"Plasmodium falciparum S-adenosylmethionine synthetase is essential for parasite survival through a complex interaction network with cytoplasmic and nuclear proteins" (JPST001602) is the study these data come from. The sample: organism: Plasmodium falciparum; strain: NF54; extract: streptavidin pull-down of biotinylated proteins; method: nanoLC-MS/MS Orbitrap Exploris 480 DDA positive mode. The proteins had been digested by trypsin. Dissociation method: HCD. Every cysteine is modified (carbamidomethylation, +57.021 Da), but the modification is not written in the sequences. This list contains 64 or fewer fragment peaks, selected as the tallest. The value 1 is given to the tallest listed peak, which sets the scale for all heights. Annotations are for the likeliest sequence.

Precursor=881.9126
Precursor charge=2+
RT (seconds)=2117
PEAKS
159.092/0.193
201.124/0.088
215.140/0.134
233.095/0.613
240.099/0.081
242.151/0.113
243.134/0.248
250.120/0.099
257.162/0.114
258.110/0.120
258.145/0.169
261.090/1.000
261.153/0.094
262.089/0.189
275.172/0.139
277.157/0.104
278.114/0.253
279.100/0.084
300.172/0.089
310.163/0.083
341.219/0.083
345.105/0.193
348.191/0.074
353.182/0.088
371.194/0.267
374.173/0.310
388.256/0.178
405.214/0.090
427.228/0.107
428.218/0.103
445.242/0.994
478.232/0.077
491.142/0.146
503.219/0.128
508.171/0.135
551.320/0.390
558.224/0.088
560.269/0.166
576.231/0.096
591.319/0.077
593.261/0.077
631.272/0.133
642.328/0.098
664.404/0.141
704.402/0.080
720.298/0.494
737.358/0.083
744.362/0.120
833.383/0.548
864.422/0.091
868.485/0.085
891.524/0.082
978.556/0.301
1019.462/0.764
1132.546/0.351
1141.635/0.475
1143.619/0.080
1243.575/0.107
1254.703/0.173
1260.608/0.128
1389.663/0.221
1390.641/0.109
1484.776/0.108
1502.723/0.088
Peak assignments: 159.092 Imm-W; 215.140 internal-EI-CO; 233.095 a2; 240.099 internal-EQ-H2O; 242.151 internal-QL; 243.134 internal-EI; 258.110 internal-EQ; 261.090 b2; 261.153 y2; 300.172 internal-LW; 348.191 y3; 353.182 internal-IEQ-H2O; 371.194 internal-IEQ; 374.173 b3; 427.228 y4-H2O; 428.218 y4-NH3; 445.242 y4; 503.219 b4; 560.269 y5; 631.272 b5; 720.298 y6; 744.362 b6; 833.383 y7; 1019.462 y8; 1132.546 y9; 1243.575 y10-NH3; 1260.608 y10; 1389.663 y11; 1502.723 y12
Proposed sequence: MEIEQLWICDPSNK
Certainty: 0.99
Mods: only the fixed ones
Chemical formula: C76H119N19O25S2
Backbone bonds with an ion: 11 of 13
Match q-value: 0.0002
Order taken from the database: M1-E2, N13-K14
Apparently also in the isolation window: YNNDIYSNLLYLQK (2+, m/z 880.95): 275.172 y2; 278.114 b2; 388.256 y3; 551.320 y4; 664.404 y5; 891.524 y7; 978.556 y8; 1254.703 y10